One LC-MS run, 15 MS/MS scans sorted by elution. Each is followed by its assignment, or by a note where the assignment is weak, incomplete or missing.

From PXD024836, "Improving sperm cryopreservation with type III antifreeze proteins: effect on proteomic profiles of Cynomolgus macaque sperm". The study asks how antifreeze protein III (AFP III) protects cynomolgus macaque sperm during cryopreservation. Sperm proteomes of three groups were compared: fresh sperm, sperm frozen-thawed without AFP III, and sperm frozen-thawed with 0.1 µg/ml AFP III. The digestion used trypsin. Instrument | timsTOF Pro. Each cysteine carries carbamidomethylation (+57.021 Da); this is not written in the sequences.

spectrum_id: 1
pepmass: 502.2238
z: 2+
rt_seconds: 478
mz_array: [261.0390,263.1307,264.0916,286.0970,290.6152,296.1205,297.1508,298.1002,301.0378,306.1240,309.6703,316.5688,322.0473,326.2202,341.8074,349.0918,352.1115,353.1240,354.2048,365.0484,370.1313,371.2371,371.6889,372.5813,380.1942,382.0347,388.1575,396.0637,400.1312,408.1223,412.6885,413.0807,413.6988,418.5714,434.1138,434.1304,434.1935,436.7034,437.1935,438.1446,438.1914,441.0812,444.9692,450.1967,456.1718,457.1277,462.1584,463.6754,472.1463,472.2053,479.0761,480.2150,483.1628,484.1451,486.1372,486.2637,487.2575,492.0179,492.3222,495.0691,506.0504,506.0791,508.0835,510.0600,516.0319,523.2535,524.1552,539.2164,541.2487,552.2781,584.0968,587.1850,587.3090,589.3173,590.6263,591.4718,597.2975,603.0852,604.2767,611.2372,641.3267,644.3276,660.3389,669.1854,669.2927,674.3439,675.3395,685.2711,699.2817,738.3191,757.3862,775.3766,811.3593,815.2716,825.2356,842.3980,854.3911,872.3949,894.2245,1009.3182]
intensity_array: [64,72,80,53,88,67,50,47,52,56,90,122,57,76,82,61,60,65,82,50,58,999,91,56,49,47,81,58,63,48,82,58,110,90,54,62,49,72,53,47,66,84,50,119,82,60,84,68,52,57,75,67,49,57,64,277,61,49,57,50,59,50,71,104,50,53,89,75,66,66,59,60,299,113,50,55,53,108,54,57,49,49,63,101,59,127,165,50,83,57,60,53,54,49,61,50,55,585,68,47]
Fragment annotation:
354.2048 y3-NH3
371.2371 y3
436.7034 y8(2+)
486.2637 y4
587.3090 y5
674.3439 y6
757.3862 y7
854.3911 y8-H2O
872.3949 y8
Proposed peptides:
1. MDT[Dehydrated]STDPVR, 0.45
2. MD[Dehydrated]TSTDPVR, 0.40
The peaks do not settle the modification site.
Precursor neutral mass: 1002.433 Da

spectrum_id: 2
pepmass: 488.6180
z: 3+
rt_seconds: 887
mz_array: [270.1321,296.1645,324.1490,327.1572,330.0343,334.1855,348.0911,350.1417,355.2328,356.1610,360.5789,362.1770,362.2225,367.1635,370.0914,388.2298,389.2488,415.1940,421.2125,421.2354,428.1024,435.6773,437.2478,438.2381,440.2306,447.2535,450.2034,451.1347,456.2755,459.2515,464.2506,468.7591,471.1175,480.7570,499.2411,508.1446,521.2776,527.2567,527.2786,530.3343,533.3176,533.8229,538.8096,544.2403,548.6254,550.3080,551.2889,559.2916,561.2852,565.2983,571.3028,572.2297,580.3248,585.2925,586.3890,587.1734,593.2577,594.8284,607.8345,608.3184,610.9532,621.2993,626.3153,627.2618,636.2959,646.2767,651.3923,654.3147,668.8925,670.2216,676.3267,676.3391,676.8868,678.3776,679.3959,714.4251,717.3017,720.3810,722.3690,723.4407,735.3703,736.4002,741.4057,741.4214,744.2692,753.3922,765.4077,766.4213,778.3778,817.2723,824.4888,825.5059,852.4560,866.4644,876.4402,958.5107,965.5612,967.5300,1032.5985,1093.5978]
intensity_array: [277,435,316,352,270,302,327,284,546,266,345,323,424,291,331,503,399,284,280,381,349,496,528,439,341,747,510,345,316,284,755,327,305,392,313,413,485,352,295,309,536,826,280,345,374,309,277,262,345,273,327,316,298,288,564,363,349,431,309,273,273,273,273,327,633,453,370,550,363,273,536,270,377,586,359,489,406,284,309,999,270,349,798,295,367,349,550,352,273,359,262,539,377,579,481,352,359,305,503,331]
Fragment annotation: none made
Proposed peptides: none found
Precursor neutral mass: 1462.832 Da

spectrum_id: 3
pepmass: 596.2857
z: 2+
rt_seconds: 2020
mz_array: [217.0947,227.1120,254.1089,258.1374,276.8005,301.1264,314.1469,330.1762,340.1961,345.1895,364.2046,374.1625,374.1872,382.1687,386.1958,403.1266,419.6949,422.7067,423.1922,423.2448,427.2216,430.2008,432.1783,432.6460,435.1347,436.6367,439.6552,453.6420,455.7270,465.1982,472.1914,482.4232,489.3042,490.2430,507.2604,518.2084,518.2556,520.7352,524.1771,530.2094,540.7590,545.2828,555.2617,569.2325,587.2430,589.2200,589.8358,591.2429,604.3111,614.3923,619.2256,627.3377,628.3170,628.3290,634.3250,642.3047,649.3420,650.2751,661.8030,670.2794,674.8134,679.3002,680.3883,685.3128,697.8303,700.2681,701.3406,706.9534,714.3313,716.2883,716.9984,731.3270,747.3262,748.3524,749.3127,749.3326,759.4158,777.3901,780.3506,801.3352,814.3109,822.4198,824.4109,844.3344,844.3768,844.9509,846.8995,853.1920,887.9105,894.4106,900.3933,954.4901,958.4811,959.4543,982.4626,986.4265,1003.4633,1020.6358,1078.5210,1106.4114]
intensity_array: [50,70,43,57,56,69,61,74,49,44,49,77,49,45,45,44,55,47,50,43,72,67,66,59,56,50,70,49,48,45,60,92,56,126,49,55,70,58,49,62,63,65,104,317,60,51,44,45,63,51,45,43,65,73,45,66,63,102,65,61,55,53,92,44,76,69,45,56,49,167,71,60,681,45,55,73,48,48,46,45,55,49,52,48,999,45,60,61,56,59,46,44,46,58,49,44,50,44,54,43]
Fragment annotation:
217.0947 b2-H2O
330.1762 b3-H2O
374.1625 y3-NH3
490.2430 y4
650.2751 y5
747.3262 y6
844.3768 y7
Proposed peptides:
1. FSLPPCVDEK, 0.60
Precursor neutral mass: 1190.557 Da

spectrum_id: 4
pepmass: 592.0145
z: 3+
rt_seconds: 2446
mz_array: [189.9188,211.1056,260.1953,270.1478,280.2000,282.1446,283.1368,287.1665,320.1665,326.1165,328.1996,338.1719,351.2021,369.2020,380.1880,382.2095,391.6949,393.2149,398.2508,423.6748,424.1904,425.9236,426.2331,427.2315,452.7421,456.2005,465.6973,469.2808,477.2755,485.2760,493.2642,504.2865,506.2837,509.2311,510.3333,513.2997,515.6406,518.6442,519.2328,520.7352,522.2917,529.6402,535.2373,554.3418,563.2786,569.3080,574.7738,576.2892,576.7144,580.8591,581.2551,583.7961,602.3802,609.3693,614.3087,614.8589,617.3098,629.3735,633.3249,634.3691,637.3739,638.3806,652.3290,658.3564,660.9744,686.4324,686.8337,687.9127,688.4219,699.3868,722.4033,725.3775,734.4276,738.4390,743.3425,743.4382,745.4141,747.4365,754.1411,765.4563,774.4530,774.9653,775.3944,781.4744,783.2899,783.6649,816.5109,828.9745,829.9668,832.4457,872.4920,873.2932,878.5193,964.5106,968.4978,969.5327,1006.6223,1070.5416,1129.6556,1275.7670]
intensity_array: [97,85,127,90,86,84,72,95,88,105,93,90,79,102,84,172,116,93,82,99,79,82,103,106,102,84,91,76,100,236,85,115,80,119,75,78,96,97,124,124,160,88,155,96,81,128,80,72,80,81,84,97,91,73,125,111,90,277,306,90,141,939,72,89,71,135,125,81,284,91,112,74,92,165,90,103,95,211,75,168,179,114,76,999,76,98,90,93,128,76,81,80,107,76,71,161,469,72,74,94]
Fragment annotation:
211.1056 b2-NH3
260.1953 y2
282.1446 b3-NH3
382.2095 b4-H2O
522.2917 internal PPVLD
554.3418 y10(2+)
580.8591 y11-H2O(2+)
629.3735 y12-H2O(2+)
638.3806 y12(2+)
687.9127 y13(2+)
738.4390 y14(2+)
781.4744 y7
828.9745 y16-H2O(2+)
1006.6223 y9
1275.7670 y12
Proposed peptides:
1. VQATVPATPKPPVLDLK, 0.90
PTMs: none; Elemental formula: C82H140N20O23; Mass error: -10.3 ppm; Precursor neutral mass: 1773.022 Da

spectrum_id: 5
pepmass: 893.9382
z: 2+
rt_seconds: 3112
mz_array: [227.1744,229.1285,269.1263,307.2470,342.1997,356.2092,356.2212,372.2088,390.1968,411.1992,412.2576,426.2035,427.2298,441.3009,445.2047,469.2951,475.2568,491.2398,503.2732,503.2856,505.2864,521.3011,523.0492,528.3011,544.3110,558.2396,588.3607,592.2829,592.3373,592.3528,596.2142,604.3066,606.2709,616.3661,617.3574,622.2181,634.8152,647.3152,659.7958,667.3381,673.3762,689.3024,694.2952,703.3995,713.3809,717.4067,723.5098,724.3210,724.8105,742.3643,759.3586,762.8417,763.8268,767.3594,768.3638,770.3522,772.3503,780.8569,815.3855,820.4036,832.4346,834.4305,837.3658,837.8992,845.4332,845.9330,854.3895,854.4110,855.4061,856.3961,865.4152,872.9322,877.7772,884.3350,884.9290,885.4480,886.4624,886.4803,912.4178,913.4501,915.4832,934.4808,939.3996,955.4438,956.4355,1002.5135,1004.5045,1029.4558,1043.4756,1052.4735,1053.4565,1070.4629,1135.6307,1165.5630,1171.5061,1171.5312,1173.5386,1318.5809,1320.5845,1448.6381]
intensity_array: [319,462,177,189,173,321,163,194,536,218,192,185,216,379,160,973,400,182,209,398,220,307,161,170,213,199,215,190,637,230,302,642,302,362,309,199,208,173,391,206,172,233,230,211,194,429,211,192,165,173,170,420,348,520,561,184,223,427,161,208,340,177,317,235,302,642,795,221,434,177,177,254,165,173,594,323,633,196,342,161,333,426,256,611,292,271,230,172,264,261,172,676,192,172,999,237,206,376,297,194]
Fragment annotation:
227.1744 b2
390.1968 internal LEF
441.3009 a4
469.2951 b4
475.2568 y3
503.2856 internal LLEF
604.3066 y4
616.3661 b5
659.7958 y10(2+)
717.4067 b6
724.3210 y11(2+)
767.3594 y5
772.3503 y12-NH3(2+)
780.8569 y12(2+)
832.4346 b7
837.3658 y6-NH3
854.4110 y6
884.9290 p-H2O(2+)
885.4480 p-NH3(2+)
915.4832 b8-H2O
955.4438 y7
1002.5135 b9-H2O
1052.4735 y8-H2O
1053.4565 y8-NH3
1070.4629 y8
1165.5630 b10-H2O
1171.5312 y9
1318.5809 y10
Proposed peptides:
1. LLLEFTDTSYEEK[Carbamyl]R, 0.45
Precursor neutral mass: 1785.862 Da

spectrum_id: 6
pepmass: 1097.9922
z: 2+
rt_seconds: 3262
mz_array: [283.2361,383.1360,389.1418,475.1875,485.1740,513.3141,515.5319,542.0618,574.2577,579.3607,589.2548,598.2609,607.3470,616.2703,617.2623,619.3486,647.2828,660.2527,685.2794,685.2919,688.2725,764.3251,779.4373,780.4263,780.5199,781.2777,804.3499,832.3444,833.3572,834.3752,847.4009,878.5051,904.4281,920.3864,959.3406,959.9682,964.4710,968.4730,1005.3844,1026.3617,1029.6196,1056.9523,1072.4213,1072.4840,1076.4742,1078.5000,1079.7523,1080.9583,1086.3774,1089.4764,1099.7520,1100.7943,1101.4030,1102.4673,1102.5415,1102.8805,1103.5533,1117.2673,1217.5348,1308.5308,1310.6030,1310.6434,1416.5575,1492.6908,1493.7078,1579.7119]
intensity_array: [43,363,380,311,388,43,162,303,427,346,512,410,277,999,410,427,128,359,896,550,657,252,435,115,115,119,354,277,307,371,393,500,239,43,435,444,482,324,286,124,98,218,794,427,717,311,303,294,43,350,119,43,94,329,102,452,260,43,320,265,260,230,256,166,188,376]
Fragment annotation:
389.1418 b3
485.1740 b4-H2O
598.2609 b5-H2O
616.2703 b5
685.2919 b6-H2O
779.4373 y6
833.3572 b7-NH3
1089.4764 p-NH3(2+)
1102.5415 y8
1416.5575 b11
1492.6908 y11
1579.7119 y12
Proposed peptides:
1. EMQNLSFQDCYSNKFLK[Carbamyl], 0.35
Precursor neutral mass: 2193.970 Da

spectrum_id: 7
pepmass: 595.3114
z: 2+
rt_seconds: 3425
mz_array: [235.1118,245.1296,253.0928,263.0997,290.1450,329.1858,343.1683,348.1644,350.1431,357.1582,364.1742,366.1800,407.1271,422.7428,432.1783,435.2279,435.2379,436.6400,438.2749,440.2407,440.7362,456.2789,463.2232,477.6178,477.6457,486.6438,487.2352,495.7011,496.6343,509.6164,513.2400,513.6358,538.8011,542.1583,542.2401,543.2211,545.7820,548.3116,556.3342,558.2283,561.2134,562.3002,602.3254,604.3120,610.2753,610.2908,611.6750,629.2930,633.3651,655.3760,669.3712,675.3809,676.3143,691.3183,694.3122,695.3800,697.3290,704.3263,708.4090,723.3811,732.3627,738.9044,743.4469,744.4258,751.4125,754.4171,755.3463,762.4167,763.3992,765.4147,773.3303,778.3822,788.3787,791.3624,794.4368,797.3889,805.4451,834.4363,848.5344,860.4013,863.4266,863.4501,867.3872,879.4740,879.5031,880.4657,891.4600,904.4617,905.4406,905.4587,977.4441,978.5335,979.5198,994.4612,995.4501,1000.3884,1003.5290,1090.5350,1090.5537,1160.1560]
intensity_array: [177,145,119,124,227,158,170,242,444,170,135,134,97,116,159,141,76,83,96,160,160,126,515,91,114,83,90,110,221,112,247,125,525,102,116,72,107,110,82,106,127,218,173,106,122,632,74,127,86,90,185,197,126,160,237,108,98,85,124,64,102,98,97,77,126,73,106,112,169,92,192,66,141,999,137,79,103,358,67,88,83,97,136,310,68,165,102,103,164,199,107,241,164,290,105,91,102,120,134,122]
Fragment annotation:
545.7820 y9(2+)
633.3651 b6
676.3143 y5-H2O
694.3122 y5
791.3624 y6
904.4617 y7
1003.5290 y8
1090.5537 y9
Proposed peptides:
1. VSVIPHDLFY, 0.80
Precursor neutral mass: 1188.608 Da

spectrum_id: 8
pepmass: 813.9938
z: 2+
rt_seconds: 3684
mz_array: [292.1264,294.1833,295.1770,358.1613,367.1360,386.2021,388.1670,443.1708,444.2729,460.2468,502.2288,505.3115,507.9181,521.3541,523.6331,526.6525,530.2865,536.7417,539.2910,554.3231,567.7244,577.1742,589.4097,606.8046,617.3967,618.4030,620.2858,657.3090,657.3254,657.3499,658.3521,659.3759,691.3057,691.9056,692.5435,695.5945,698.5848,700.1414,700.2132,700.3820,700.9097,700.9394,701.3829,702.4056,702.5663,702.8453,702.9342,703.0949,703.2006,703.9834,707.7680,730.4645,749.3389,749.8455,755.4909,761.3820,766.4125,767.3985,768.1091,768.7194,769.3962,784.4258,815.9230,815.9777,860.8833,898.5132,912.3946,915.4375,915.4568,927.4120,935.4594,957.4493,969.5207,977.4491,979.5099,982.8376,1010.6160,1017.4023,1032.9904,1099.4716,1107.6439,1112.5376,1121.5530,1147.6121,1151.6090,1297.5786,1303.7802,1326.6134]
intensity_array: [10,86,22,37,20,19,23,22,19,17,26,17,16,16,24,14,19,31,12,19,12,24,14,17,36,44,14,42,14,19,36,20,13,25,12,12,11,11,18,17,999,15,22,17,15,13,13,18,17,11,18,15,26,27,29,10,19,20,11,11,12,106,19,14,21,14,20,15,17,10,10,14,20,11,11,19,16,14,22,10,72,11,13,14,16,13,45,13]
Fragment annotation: none made
Proposed peptides: unknown
Precursor neutral mass: 1625.973 Da

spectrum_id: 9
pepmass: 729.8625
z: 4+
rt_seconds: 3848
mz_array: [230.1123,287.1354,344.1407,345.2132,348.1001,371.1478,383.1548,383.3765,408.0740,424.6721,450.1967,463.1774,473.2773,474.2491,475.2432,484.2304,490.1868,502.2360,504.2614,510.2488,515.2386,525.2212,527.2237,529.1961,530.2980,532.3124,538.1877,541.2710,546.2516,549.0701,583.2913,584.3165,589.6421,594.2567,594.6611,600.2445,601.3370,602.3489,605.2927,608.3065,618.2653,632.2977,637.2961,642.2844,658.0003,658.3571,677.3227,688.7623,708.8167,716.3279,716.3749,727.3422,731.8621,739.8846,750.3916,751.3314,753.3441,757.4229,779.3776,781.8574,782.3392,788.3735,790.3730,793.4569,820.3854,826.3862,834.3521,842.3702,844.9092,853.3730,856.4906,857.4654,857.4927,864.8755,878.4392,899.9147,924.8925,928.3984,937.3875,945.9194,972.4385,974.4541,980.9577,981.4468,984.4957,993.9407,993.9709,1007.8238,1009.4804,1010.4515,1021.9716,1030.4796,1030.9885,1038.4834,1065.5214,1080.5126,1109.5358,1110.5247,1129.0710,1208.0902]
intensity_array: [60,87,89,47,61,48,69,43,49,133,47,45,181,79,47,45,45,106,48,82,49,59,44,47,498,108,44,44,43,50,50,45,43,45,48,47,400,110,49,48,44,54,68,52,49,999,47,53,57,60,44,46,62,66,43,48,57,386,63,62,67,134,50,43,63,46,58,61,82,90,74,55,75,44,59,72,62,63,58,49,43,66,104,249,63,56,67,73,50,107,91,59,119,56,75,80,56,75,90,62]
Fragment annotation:
371.1478 b4-H2O
450.1967 internal SAQY
463.1774 internal EFDA
473.2773 y5
484.2304 b5-H2O
529.1961 internal DHEF
530.2980 y6
584.3165 y7-NH3
601.3370 y7
658.3571 y8
677.3227 internal PVVDHE
757.4229 y9
788.3735 b8
856.4906 y10
857.4927 y10 isotope
972.4385 b18-NH3(2+)
980.9577 b18(2+)
1021.9716 b19-NH3(2+)
1030.4796 b19(2+)
1030.9885 b19(2+) isotope
Proposed peptides:
1. VSDSISAQYPVVDHEFDAVVVGAGGAGLR isolated at M+1, 0.85
PTMs: none; Elemental formula: C128H199N35O43; Precursor neutral mass: 2915.421 Da (M+1 peak)

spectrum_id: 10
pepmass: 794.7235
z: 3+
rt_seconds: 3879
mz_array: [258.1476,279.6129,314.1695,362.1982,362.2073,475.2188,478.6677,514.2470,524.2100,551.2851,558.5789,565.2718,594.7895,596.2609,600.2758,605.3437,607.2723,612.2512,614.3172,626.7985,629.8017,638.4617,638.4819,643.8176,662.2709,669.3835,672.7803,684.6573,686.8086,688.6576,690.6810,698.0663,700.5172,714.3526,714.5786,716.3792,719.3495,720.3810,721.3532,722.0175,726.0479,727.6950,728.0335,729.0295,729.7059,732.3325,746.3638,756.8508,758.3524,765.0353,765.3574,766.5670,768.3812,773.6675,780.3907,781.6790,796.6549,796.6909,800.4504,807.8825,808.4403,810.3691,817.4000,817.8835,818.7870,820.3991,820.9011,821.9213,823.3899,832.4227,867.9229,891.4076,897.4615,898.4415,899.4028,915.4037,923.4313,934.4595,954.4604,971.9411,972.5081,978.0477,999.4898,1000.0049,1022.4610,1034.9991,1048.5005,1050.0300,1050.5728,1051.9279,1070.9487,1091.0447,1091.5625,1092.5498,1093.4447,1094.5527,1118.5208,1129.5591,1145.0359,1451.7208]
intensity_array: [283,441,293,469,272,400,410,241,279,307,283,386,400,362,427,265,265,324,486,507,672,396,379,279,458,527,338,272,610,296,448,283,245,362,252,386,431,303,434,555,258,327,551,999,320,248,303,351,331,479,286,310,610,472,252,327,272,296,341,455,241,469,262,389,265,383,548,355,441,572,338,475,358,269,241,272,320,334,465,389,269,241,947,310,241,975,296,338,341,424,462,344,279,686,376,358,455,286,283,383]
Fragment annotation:
258.1476 y2-H2O
314.1695 b3
514.2470 b5
565.2718 b10(2+)
629.8017 b11(2+)
768.3812 y6
807.8825 b14(2+)
820.9011 y13(2+)
915.4037 b16-NH3(2+)
999.4898 y16(2+)
1034.9991 y17(2+)
1118.5208 b19(2+)
1129.5591 b10
Proposed peptides:
1. AELAEVEHHLENLQ[Deamidated]MTFLEK, 0.25
2. AELAEVEHHLEN[Deamidated]LQMTFLEK, 0.10
3. AELAEVEHHLENLQMTFLEK isolated at M+1, 0.10
Precursor neutral mass: 2381.149 Da

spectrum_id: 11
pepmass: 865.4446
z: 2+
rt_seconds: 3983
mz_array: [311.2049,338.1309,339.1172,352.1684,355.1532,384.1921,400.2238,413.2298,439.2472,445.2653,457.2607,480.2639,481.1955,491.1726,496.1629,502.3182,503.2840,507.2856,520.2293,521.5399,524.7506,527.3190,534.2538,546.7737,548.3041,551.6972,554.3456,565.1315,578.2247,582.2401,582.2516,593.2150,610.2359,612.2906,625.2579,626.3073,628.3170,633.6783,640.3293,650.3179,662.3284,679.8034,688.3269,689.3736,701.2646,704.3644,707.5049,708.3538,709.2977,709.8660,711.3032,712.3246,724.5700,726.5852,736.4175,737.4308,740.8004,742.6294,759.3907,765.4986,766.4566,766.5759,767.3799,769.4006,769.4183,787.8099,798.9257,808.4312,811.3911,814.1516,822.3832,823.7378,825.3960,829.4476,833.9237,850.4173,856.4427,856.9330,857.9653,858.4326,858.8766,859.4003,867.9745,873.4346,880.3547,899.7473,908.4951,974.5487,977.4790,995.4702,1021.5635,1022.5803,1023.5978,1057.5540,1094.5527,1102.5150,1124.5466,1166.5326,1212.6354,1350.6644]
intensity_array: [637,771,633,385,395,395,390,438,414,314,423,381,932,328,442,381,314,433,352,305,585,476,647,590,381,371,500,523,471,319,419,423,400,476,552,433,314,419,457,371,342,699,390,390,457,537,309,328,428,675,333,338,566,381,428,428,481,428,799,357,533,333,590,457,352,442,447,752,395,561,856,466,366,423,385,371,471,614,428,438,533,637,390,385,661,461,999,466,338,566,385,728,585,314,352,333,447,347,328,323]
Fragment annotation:
481.1955 b4
502.3182 y4
524.7506 b10-NH3(2+)
582.2401 a5
593.2150 b5-NH3
610.2359 b5
709.2977 b6
736.4175 y6
798.9257 y14-H2O(2+)
822.3832 b7
856.4427 p-H2O(2+)
856.9330 p-NH3(2+)
908.4951 y8
1021.5635 y9
Proposed peptides:
1. N[Deamidated]VHEEVIATAYEIIK, 0.40
Precursor neutral mass: 1728.875 Da

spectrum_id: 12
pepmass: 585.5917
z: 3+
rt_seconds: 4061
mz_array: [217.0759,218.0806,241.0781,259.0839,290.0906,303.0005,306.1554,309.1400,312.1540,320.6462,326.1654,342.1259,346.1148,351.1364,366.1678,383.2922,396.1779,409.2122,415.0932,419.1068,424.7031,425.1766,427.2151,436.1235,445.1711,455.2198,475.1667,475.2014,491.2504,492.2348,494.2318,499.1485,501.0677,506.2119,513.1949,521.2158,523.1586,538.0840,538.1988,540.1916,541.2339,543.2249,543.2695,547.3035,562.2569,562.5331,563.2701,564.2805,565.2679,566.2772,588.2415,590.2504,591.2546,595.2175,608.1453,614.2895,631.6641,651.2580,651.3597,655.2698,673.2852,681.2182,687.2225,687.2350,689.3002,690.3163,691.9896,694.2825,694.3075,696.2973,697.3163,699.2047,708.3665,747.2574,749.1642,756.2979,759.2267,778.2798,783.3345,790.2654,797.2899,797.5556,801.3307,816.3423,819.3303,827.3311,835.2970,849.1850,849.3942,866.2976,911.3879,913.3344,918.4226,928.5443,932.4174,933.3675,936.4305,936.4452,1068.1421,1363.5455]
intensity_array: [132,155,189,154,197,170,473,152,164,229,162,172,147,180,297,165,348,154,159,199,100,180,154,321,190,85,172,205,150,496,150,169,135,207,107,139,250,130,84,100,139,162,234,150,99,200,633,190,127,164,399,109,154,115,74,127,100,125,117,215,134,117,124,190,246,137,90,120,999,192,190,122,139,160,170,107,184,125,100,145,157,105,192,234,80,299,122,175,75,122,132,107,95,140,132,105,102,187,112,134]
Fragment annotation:
306.1554 y2
312.1540 b3-H2O
475.2014 y3-NH3
492.2348 y3
563.2701 y4
588.2415 b5
689.3002 b6
694.3075 y5
918.4226 y7-H2O
936.4452 y7
Proposed peptides:
1. LSEEETEELMAWMR isolated at M+1, 0.99
PTMs: none; Elemental formula: C74H116N18O27S2; Precursor neutral mass: 1753.753 Da (M+1 peak)

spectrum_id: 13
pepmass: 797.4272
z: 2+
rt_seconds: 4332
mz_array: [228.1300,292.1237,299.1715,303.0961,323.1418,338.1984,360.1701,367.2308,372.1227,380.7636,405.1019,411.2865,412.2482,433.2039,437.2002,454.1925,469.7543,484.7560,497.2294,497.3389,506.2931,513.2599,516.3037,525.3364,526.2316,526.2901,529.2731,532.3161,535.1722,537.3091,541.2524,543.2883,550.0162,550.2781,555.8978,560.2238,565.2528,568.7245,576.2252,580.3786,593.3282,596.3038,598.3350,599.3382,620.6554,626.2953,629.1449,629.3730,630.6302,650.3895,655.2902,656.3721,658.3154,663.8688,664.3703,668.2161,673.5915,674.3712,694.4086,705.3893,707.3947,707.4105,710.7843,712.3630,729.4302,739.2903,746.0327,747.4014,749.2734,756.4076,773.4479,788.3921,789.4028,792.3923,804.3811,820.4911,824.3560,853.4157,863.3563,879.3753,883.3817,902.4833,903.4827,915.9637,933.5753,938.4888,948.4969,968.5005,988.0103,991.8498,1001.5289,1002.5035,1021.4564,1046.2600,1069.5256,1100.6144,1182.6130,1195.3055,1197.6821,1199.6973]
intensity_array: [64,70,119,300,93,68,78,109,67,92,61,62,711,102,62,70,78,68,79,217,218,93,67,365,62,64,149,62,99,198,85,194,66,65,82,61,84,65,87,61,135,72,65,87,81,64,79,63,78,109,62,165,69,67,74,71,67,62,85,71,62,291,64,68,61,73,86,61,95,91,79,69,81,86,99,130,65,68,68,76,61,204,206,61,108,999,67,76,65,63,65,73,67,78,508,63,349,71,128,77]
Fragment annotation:
228.1300 b3
299.1715 b4
412.2482 b5
433.2039 internal PTFS
469.7543 y8(2+)
497.3389 a6
506.2931 y4
525.3364 b6
593.3282 y5
656.3721 b7
938.4888 y8
1001.5289 b10
1069.5256 y9
1182.6130 y10
Proposed peptides:
1. GGLAIIMPTFSPYVK, 0.99
PTMs: none; Elemental formula: C76H120N16O19S; Mass error: -14.9 ppm; Precursor neutral mass: 1592.840 Da

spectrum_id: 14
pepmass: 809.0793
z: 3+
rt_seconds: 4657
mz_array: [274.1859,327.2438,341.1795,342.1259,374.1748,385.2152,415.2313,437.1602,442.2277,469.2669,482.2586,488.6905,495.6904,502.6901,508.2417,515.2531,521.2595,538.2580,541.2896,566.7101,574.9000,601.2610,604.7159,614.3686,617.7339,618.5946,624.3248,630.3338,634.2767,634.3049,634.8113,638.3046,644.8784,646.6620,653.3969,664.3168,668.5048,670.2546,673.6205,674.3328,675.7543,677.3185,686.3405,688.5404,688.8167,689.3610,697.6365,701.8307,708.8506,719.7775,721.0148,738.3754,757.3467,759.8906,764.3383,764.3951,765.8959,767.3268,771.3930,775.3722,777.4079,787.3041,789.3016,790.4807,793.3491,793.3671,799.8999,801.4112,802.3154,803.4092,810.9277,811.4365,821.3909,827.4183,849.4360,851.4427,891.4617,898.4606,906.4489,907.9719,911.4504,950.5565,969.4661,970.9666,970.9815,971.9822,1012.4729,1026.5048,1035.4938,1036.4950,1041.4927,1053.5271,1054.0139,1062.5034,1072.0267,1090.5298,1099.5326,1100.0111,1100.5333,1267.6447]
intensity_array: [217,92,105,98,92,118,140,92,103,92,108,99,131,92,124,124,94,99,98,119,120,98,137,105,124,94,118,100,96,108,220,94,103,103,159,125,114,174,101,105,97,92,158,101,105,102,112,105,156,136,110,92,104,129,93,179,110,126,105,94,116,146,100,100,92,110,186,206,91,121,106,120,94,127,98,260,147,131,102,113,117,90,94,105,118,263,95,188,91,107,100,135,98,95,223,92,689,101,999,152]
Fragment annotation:
274.1859 y2
614.3686 y5
634.3049 y10(2+)
634.8113 y10(2+) isotope
764.3951 y12(2+)
799.8999 y13(2+)
849.4360 y14(2+)
906.4489 y15(2+)
970.9815 y16(2+)
1026.5048 y17-H2O(2+)
1035.4938 y17(2+)
1062.5034 y18-NH3(2+)
1090.5298 y19-H2O(2+)
1099.5326 y19(2+)
1267.6447 y10
Proposed peptides:
1. LIGAEENVALFTEFFEKPDVR isolated at M+1, 0.80
Precursor neutral mass: 2424.216 Da (M+1 peak)

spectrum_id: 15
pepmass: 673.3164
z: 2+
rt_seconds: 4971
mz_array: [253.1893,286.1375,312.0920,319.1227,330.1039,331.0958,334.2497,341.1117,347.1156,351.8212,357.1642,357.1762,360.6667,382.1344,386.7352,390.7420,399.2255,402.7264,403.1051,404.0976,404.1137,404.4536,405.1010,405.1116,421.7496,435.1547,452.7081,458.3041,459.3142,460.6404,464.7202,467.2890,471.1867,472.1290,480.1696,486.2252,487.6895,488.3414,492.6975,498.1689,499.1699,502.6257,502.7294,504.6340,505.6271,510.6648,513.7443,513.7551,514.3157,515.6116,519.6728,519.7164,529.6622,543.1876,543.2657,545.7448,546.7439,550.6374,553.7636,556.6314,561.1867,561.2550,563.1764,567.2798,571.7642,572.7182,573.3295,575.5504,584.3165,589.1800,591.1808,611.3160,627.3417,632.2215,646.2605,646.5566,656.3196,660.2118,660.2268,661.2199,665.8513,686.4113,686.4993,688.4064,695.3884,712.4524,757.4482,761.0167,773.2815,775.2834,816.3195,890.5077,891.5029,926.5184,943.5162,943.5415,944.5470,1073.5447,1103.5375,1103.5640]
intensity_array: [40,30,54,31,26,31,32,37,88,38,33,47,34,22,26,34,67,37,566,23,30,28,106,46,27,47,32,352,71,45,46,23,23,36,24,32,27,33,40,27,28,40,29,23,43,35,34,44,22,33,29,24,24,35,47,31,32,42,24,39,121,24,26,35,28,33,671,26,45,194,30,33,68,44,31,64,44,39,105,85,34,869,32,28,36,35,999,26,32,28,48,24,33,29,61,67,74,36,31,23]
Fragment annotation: none made
Proposed peptides: no peptide assigned
Precursor neutral mass: 1344.618 Da